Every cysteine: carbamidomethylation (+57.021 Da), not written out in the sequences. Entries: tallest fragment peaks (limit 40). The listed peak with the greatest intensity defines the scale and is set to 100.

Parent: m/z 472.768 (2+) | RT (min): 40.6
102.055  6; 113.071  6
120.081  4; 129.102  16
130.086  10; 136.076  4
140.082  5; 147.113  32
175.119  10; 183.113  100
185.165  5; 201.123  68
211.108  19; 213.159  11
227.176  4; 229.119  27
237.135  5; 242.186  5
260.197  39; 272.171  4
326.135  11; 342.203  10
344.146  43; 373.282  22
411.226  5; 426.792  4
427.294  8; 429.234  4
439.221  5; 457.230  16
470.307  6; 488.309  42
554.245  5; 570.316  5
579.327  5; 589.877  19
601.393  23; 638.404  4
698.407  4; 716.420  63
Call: EVDLDLLK
Chance of being right: 99%
Intensity explained: 69%; Bond coverage: 6 of 7; Protein: General amino-acid permease GAP1 (GAP1, P19145); Measured neutral mass: 943.521 Da; Order not fixed by the main ion series: E1-V2
Fragment annotation: 102.055: a1; 129.102: y1-H2O; 130.086: y1-NH3; 147.113: y1; 201.123: a2; 211.108: b2-H2O; 227.176: LL internal; 229.119: b2; 242.186: y2-H2O; 260.197: y2; 326.135: b3-H2O; 342.203: LDL internal; 344.146: b3; 373.282: y3; 429.234: a4; 439.221: b4-H2O; 457.230: b4; 488.309: y4; 554.245: b5-H2O; 601.393: y5; 698.407: y6-H2O; 716.420: y6

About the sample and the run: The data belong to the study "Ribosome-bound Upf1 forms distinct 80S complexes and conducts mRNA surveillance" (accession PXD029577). The sample under study is from Saccharomyces cerevisiae. Conditions of this sample: method: Orbitrap Fusion Lumos, C-terminal FLAG tag dataset. The enzyme used for digestion was trypsin.